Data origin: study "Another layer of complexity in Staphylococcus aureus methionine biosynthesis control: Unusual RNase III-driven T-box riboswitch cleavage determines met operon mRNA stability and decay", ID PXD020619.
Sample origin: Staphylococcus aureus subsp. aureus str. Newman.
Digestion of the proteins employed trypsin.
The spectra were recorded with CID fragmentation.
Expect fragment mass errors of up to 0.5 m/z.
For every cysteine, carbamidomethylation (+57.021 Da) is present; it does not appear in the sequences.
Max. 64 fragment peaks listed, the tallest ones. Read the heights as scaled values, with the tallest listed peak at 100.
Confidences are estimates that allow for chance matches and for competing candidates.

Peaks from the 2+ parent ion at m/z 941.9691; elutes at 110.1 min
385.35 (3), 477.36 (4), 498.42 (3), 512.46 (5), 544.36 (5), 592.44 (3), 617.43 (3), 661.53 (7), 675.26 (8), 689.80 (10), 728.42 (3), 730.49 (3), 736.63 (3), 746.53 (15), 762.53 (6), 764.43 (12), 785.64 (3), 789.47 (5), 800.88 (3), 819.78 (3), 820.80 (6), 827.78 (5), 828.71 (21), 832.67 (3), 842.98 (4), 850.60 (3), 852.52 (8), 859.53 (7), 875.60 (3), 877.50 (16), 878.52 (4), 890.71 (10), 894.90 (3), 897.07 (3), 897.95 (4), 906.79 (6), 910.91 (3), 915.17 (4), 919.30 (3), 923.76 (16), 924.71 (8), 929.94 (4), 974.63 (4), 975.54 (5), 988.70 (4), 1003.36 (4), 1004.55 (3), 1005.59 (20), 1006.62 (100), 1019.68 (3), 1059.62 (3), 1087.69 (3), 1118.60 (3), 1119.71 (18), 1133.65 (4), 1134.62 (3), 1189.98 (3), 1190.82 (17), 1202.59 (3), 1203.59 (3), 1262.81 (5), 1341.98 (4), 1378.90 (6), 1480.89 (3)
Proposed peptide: ELFDGMAIPTSEDWK(+8.01)K(+8.01)
Confidence in the match: 0.99
Not ruled out: none in contention
PTMs: a heavy SILAC label on K15 and a heavy SILAC label on K16; Elemental formula: C72[13C]12H127N15[15N]4O27S; Theoretical neutral mass: 1881.9153 Da; Share of listed intensity explained: 47%; Bonds covered: 7 of 15; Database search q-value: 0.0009; From protein: Ribonucleoside-diphosphate reductase (nrdE, A0A0H3KF30); Location: 563-578; Order not fixed by the main ion series: E1-D4, T10-E12, D13-K16
Peaks accounted for: 544.36 (b5-H2O), 592.44 (y4), 661.53 (y11^2), 689.80 (y12^2), 746.53 (b7-H2O), 764.43 (b7), 859.53 (b8-H2O), 877.50 (b8), 878.52 (b8 M+1), 974.63 (b9), 1006.62 (y8), 1119.71 (y9), 1190.82 (y10)